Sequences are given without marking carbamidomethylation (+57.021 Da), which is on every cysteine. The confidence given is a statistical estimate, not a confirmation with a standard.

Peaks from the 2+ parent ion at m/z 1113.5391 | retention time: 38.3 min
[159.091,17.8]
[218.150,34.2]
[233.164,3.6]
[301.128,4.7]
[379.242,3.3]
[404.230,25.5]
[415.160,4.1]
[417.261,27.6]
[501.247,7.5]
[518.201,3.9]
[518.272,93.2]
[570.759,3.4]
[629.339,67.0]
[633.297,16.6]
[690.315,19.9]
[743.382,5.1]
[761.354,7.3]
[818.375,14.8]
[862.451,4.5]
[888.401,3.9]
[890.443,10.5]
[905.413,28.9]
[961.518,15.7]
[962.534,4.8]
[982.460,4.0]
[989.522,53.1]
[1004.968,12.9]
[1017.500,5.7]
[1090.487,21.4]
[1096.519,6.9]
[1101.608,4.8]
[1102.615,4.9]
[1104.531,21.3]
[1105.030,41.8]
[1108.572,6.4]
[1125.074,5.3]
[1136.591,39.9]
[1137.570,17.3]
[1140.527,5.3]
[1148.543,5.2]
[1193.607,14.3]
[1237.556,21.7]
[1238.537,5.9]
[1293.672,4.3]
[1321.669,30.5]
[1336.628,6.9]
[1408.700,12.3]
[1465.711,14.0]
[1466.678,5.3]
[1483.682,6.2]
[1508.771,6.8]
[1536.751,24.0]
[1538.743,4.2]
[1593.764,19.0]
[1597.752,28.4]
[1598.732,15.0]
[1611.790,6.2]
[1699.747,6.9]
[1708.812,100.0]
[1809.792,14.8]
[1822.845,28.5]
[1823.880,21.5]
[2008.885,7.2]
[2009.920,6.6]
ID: IFRPDNFVFGQSGAGN(deam)NWAK
Assignment confidence: 99%
Mods: deamidation on N16 | Formula: C102H144N28O29 | Calculated monoisotopic mass: 2225.0654 Da | Precursor mass error: -0.8 ppm | Share of listed intensity explained: 85% | Bonds covered: 15 of 19 | Measured neutral mass: 2225.064 Da
Fragment assignments: {"imm W": 159.091, "y2": 218.150, "a2": 233.164, "NW internal": 301.128, "y3": 404.230, "b3": 417.261, "y4-17": 501.247, "y4": 518.272, "b5": 629.339, "y5": 633.297, "y6": 690.315, "b6": 743.382, "y7": 761.354, "y8": 818.375, "a7": 862.451, "b7": 890.443, "y9": 905.413, "a8": 961.518, "b8": 989.522, "b18^2+": 1004.968, "y11": 1090.487, "prec-18^2+": 1104.531, "prec-17^2+": 1105.030, "b9": 1136.591, "b10": 1193.607, "y12": 1237.556, "a11": 1293.672, "b11": 1321.669, "y13": 1336.628, "b12": 1408.700, "b13": 1465.711, "y14-17": 1466.678, "y14": 1483.682, "a14": 1508.771, "b14": 1536.751, "b15": 1593.764, "y15": 1597.752, "b16": 1708.812, "y17": 1809.792, "b17": 1822.845}

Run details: The sample is from Homo sapiens. Sample details: run type: fraction series; strain: MHCC97H; material: cells; health: hepatocellular carcinoma; method: Q Exactive, data-dependent LC-MS/MS; fraction: fraction 18. Which fragmentation method? HCD.